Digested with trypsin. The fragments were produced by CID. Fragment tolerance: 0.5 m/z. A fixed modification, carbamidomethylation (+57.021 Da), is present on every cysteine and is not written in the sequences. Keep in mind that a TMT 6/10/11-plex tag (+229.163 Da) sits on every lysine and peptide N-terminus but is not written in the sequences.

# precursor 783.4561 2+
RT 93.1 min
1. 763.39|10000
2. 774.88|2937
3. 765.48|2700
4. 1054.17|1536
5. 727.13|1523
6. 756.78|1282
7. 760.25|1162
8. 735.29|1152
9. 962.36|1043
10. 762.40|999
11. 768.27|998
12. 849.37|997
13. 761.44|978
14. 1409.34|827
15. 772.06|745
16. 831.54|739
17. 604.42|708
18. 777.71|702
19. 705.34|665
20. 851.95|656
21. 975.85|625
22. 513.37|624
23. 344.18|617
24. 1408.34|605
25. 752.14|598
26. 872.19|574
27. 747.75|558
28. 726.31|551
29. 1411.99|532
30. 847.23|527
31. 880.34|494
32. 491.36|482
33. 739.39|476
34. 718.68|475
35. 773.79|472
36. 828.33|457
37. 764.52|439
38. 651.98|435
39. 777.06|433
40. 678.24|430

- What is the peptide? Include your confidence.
  * NFLLNGSSQK [0.99]

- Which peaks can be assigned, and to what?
  735.29 is y5; 962.36 is y7; 849.37 is y6; 604.42 is b3; 344.18 is b1; 491.36 is b2; 678.24 is y4

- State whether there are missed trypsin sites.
  No missed sites.

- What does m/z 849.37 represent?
  The identity of the m/z 849.37 peak is y6: the last 6 residues (NGSSQK), charge 1+.